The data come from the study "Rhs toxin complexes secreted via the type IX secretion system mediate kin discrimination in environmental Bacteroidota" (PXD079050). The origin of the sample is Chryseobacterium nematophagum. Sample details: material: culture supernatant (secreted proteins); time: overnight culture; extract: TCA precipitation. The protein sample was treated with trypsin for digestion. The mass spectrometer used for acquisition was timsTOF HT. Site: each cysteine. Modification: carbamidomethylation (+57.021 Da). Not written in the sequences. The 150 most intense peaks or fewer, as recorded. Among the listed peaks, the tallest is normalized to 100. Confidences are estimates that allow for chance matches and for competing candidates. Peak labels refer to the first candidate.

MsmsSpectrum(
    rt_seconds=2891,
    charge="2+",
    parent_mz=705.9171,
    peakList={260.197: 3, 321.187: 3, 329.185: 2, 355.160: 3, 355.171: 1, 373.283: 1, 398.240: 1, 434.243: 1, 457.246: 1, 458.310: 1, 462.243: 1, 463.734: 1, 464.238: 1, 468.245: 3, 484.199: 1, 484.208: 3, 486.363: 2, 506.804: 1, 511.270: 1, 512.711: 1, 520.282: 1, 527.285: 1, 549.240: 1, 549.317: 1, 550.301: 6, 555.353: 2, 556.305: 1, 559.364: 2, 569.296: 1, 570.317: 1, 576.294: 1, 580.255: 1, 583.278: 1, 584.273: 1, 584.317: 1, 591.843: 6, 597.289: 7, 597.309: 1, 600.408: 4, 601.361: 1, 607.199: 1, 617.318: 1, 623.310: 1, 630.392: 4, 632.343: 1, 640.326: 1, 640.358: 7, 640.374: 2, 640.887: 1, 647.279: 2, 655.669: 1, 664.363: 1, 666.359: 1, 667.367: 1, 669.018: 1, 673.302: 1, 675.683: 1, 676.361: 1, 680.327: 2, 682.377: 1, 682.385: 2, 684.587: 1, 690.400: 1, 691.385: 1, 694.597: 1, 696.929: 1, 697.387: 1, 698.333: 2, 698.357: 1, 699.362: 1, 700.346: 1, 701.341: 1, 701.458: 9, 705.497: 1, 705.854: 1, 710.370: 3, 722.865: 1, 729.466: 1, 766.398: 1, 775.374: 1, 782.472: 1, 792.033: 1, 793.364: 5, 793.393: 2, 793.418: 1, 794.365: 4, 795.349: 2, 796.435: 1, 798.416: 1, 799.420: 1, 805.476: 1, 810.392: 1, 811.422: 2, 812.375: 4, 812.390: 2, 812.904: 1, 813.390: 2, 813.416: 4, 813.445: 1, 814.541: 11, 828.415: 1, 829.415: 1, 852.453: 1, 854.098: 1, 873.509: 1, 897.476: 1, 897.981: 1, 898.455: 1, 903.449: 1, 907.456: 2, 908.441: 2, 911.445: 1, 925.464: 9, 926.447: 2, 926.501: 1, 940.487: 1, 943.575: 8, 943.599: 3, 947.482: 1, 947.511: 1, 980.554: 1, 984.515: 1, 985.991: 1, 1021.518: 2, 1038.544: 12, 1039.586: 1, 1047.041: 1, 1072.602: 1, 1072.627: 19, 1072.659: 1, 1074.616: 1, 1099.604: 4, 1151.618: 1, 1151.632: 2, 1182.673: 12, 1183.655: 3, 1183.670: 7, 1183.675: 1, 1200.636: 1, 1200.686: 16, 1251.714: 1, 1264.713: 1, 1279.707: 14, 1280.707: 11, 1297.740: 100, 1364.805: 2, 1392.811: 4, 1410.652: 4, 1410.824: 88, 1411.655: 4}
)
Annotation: 260.197 [y2 +LK], 373.283 [y3 +I], 486.363 [y4 +I], 600.408 [y5 +N], 701.458 [y6 +T], 814.541 [y7 +L], 943.575 [y8 +E], 1072.627 [y9 +E], 1200.686 [y10 +Q], 1297.740 [y11 +P], 468.245 [b4], 597.289 [b5 +E], 710.370 [b6 +L], 811.422 [b7 +T], 925.464 [b8 +N], 1038.544 [b9 +I], 1151.632 [b10 +I], 1264.713 [b11 +L], 1182.673 [y10-H2O], 1183.655 [y10-NH3], 591.843 [y10-H2O^2+], 640.374 [y11-H2O^2+], 580.255 [b5-NH3], 793.418 [b7-H2O], 907.456 [b8-H2O], 908.441 [b8-NH3], 1021.518 [b9-NH3], 569.296 [a5], 682.377 [a6], 1410.824 [precursor], 329.185 [int(LTN)], 355.160 [int(PQE)], 484.208 [int(PQEE)], 698.333 [int(PQEELT)], 1183.670 [y10-H2O M+1], 1183.675 [y10-H2O M+1]
Possible identities: {"LPQEELTNIILK": "99%"}
Mods: none | Chemical formula: C64H111N15O20 | Theoretical neutral mass: 1409.8130 Da | Error: +4.7 ppm | Backbone bonds with an ion: 11 of 11 | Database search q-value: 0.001 | Source protein: Uncharacterized protein (D1632_06175, A0A3M7LB10) | Species: Chryseobacterium nematophagum | Specificity: one end was not made by the enzyme